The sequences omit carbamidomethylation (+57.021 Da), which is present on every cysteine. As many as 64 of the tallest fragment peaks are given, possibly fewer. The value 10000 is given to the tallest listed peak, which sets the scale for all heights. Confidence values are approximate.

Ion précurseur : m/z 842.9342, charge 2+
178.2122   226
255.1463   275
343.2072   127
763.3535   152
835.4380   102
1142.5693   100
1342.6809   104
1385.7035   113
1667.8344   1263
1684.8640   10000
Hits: {"RIGSESPTSAVGAEAPR": "toss-up, 60%", "other": "toss-up, 40%"}
Measured neutral mass: 1683.854 Da
Labelled peaks: [(255.1463, "y(2)-NH3"), (343.2072, "y(3)"), (1142.5693, "b(12)"), (1342.6809, "b(14)"), (1684.8640, "prec")]

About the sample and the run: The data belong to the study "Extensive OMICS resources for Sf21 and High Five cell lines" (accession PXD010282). Species in the dataset: Spodoptera frugiperda and Trichoplusia ni. Conditions of this sample: strain: High Five; material: cells; extract: tryptic peptides, high pH reversed-phase prefractionated; method: MaxQuant Andromeda peak list, HCD FTMS. The protease here was trypsin. Processing: isotope clusters collapsed and converted to charge 1; other peaks left as measured.